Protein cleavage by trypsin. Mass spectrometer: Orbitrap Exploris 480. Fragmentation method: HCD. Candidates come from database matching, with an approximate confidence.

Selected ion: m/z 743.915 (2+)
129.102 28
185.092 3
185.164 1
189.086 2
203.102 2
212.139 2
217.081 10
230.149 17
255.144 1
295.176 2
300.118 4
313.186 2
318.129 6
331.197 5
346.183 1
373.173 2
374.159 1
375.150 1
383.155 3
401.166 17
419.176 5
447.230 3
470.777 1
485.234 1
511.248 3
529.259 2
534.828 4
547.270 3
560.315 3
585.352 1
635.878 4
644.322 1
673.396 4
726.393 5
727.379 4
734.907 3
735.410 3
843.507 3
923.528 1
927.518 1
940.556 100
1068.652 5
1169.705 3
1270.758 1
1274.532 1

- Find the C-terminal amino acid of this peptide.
  Residue: arginine (R).

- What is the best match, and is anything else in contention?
  SETTKPVALITGGGR, 99%

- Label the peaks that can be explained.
  185.092 int. TT-18 | 189.086 a2 | 203.102 int. TT | 212.139 int. TK-18 | 217.081 b2 | 230.149 int. TK | 300.118 b3-18 | 313.186 int. TTK-18 | 318.129 b3 | 331.197 int. TTK | 346.183 y4 | 401.166 b4-18 | 419.176 b4 | 447.230 y5 | 470.777 y10(2+) | 529.259 b5-18 | 534.828 y11(2+) | 547.270 b5 | 560.315 y6 | 585.352 y12(2+) | 635.878 y13(2+) | 644.322 b6 | 673.396 y7 | 734.907 parent-18(2+) | 735.410 parent-18(2+) M+1 | 843.507 y9 | 923.528 y10-17 | 927.518 b9 | 940.556 y10 | 1068.652 y11 | 1169.705 y12 | 1270.758 y13

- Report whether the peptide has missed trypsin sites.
  Missed cleavages: none.

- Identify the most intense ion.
  The ion observed at m/z 940.556 is y10. It represents the last 10 residues (PVALITGGGR), charge 1+.

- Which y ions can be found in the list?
  y4, y5, y6, y7, y9, y10, y11, y12 and y13.